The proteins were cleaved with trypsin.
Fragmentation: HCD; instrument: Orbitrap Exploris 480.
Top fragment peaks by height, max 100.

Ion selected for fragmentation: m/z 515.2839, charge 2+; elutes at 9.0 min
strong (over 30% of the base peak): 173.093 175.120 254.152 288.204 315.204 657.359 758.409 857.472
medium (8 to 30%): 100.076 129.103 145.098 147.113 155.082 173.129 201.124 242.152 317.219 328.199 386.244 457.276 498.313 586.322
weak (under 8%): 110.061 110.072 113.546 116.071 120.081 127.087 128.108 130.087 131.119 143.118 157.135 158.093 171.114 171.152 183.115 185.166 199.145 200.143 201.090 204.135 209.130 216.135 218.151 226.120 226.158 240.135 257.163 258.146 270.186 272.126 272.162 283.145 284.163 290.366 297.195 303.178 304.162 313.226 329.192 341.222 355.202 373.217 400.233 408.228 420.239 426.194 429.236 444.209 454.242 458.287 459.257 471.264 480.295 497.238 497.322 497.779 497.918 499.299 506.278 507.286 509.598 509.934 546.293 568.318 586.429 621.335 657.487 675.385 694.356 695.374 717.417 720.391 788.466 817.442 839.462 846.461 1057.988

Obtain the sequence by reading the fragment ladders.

For precursor m/z 515.2839 and charge 2+: neutral mass 1028.553 Da.

y series, C-terminal end first, starting from the mass of water plus a proton (19.018):
y1 147.113: +128.095 = K
y2 218.151: +71.038 = A
y3 315.204: +97.053 = P
y4 386.244: +71.040 = A
y5 457.276: +71.032 = A
y6 586.322: +129.046 = E
y7 657.359: +71.037 = A
y8 758.409: +101.050 = T
y9 857.472: +99.063 = V
From: last y ion; to: whole peptide (MH+); difference: 172.09 = a gap, perhaps A + T

The b-ion series, read from the N-terminus, with a start of 1.007 (one proton):
b2 173.093: +172.086 = a gap, perhaps A + T
b3 272.162: +99.069 = V

Together the steps give [172.086 Da]VTAEAAPAK, with each open stretch written as its mass.

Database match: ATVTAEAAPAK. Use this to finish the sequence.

172.086: AT, 172.085 by calculation
Peptide mass: 1028.550 Da (calculated).

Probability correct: 0.99
Peak identities: 758.409 (y8) | 315.204 (y3) | 657.359 (y7) | 173.093 (b2) | 254.152 (b3-H2O) | 857.472 (y9) | 145.098 (a2) | 586.322 (y6) | 201.124 (y2-NH3) | 457.276 (y5) | 386.244 (y4) | 147.113 (y1) | 155.082 (b2-H2O) | 129.103 (y1-H2O) | 272.126 (int. AEA) | 355.202 (b4-H2O) | 218.151 (y2) | 420.239 (y9-H2O 2+) | 506.278 (prec-H2O 2+) | 240.135 (int. AAP) | 297.195 (y3-H2O) | 272.162 (b3) | 568.318 (y6-H2O) | 839.462 (y9-H2O) | 201.090 (int. AE) | 130.087 (y1-NH3)